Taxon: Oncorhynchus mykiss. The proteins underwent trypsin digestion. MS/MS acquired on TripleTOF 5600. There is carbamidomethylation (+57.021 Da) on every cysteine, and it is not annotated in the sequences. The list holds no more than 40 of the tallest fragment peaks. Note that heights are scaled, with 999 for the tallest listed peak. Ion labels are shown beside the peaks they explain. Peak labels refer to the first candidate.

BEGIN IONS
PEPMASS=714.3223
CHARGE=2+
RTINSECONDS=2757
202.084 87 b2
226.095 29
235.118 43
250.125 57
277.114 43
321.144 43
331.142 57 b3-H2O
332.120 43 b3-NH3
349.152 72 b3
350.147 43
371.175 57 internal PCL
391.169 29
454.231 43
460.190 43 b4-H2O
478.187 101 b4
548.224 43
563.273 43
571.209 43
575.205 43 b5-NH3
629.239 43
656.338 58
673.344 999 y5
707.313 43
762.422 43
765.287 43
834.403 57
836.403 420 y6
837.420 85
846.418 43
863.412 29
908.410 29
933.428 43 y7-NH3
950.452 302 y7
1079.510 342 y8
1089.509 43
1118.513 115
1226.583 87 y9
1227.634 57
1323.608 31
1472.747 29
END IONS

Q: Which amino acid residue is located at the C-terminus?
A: R = arginine.

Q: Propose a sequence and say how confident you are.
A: NSFENYPCLQR
Match confidence: 0.99
Other possibilities: none close